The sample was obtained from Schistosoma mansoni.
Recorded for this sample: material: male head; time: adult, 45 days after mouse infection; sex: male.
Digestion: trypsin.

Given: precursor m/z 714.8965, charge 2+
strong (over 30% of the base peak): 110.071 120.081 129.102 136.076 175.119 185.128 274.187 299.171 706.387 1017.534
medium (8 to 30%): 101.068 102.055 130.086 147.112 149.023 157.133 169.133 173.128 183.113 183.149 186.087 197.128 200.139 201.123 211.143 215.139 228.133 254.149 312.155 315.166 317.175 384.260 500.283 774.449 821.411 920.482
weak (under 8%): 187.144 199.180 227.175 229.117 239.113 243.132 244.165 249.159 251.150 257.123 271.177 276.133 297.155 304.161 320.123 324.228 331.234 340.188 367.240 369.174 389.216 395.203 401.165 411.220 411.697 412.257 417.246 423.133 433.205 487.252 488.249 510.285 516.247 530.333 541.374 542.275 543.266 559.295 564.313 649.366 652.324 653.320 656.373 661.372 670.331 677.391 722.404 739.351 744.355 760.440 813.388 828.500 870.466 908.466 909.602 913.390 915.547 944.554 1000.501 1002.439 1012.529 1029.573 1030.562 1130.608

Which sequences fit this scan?
LANLPVDGFIDVR
Conf.: near certain

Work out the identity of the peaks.
175.119 → y1 +R
274.187 → y2 +V
389.216 → y3 +D
649.366 → y5 +FI
706.387 → y6 +G
821.411 → y7 +D
920.482 → y8 +V
1017.534 → y9 +P
1130.608 → y10 +L
185.128 → b2 +LA
299.171 → b3 +N
412.257 → b4 +L
1000.501 → y9-NH3
157.133 → a2
271.177 → a3
384.260 → a4
169.133 → PV-CO internal
183.149 → LP-CO internal
186.087 → AN internal
197.128 → PV internal
200.139 → NL-CO internal
201.123 → ID-CO internal
211.143 → LP internal
228.133 → NL internal
229.117 → ID internal
312.155 → PVD internal
320.123 → DGF internal
369.174 → PVDG internal
433.205 → DGFI internal
516.247 → PVDGF internal
120.081 → F immonium

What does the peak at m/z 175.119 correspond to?
m/z 175.119: y1, the last residue (R), charge 1+.